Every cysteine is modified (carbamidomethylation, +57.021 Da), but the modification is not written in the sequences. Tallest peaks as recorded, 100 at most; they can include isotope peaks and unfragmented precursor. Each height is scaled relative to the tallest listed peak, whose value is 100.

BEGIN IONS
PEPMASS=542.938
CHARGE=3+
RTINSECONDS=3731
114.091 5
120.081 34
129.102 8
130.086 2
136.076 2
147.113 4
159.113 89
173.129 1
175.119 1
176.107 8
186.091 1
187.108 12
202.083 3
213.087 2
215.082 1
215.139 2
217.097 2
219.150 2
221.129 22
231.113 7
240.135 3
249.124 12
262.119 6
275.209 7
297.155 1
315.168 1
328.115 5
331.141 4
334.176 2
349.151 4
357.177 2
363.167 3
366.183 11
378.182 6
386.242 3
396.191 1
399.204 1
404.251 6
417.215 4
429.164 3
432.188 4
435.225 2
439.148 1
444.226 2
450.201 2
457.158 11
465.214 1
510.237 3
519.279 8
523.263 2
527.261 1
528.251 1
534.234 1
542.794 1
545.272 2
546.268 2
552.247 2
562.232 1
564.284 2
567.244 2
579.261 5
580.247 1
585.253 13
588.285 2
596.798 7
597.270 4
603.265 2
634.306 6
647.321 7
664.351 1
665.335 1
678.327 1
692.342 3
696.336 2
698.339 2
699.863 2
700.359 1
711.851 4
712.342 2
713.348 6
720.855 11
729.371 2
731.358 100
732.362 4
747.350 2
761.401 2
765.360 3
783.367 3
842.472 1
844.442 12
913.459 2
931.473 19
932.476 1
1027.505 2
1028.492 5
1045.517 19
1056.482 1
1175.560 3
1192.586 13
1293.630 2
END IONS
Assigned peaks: 120.08 imm F, 129.10 y1-H2O, 130.09 y1-NH3, 147.11 y1, 159.11 a2, 187.11 b2, 202.08 int. NS, 213.09 int. PD, 221.13 int. FT-CO, 231.11 int. FT-H2O, 249.12 int. FT, 262.12 int. FN, 275.21 y2, 297.16 int. NSL-H2O, 315.17 int. NSL, 328.12 int. PDD, 331.14 int. FNS-H2O, 334.18 b3, 349.15 int. FNS, 357.18 y6-H2O++, 363.17 int. TFN, 366.18 y6++, 378.18 int. FTF-H2O, 386.24 y3-H2O, 396.19 int. FTF, 404.25 y3, 417.22 b4-H2O, 435.23 b4, 450.20 int. TFNS, 457.16 int. PDDE, 510.24 int. FTFN, 519.28 y4, 523.26 y9++, 564.28 b5-H2O, 585.25 int. PDDEK, 588.29 y10-NH3++, 596.80 y10++, 634.31 y5, 647.32 y11++, 678.33 b6-H2O, 696.34 b6, 711.85 y12-H2O++, 712.34 y12-NH3++, 713.35 y6-H2O, 720.86 y12++, 731.36 y6, 732.36 y6 isotope, 765.36 b7-H2O, 783.37 b7, 844.44 y7, 913.46 y8-H2O, 931.47 y8, 932.48 y8 isotope, 1027.51 y9-H2O, 1028.49 y9-NH3, 1045.52 y9, 1175.56 y10-NH3, 1192.59 y10, 1293.63 y11
Assignment: SVFTFNSLPDDEKK
Confidence: 99%
PTMs: none
Calculated monoisotopic mass: 1625.7937 Da
Share of listed intensity explained: 87%
Protein's organism: Pisum sativum
Stretches of unproven order: S1-V2

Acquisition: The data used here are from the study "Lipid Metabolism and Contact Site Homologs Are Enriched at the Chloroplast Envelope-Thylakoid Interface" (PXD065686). Species sampled: Lathyrus oleraceus. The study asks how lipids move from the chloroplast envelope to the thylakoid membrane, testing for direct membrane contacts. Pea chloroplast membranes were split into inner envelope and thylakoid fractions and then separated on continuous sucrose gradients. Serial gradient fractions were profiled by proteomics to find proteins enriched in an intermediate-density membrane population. Experimental condition: material: chloroplast membrane fraction; extract: sucrose gradient membrane fraction, in-gel tryptic digest. The sample was digested using trypsin. Acquired on Orbitrap Eclipse.